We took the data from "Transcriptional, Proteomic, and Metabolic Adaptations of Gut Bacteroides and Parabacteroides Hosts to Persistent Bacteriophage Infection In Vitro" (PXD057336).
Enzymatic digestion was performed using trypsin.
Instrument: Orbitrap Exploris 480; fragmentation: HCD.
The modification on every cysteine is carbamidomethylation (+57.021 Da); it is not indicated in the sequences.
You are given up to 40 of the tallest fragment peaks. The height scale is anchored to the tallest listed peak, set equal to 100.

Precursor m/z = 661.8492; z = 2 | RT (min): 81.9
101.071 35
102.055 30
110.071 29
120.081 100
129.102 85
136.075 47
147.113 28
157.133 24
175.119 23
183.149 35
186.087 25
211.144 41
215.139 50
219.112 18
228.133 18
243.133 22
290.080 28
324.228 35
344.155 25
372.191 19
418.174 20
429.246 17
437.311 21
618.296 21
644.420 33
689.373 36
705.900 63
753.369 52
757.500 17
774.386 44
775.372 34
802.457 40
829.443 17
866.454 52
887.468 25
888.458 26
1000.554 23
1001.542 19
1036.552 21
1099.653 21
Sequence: ASQGIIGGLFGM[Oxidation]R - 99%
Modified residues: oxidation on M12; Elemental formula: C57H95N17O17S; Calculated mass: 1321.6813 Da; Precursor error: +2.0 ppm; Intensity explained: 32%; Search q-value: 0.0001; Observed mass: 1321.684 Da; Order not shown by the fragments: A1-Q3, G7-G11
Identified fragments:
Q immonium 101.07
F immonium 120.08
y1 175.12
internal IGG 228.13
b4 344.16
y7-CH4SO 689.37
y7 753.37
y8-CH4SO 802.46
y8 866.45
b11 1001.54
y10 1036.55